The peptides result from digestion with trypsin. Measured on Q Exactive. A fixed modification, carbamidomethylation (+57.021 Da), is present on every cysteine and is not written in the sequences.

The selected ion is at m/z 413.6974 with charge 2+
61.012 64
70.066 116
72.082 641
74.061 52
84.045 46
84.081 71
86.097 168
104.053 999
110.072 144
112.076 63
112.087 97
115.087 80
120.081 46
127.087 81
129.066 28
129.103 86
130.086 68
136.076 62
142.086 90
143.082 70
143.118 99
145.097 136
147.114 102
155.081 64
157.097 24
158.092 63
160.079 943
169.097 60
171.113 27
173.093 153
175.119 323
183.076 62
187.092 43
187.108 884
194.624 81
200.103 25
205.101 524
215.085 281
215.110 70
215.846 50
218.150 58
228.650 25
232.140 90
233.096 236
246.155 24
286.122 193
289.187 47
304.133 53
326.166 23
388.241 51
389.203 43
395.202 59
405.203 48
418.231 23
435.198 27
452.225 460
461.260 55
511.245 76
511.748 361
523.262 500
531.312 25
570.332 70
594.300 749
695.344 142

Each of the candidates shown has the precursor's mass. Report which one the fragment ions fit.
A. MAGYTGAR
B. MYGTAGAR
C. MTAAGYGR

Answer: C

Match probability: 0.99
Identified fragments: 175.119 is y1 +R; 232.140 is y2 +G; 395.202 is y3 +Y; 452.225 is y4 +G; 523.262 is y5 +A; 594.300 is y6 +A; 695.344 is y7 +T; 233.096 is b2 +MT; 304.133 is b3 +A; 158.092 is y1-NH3; 435.198 is y4-NH3; 215.085 is b2-H2O; 286.122 is b3-H2O; 205.101 is a2; 115.087 is int(AA-CO); 129.066 is int(AG); 143.082 is int(AA); 145.097 is int(TA-CO); 155.081 is int(TA-H2O); 173.093 is int(TA); 200.103 is int(AAG); 74.061 is Imm-T; 104.053 is Imm-M; 112.087 is Imm-R-NH3; 136.076 is Imm-Y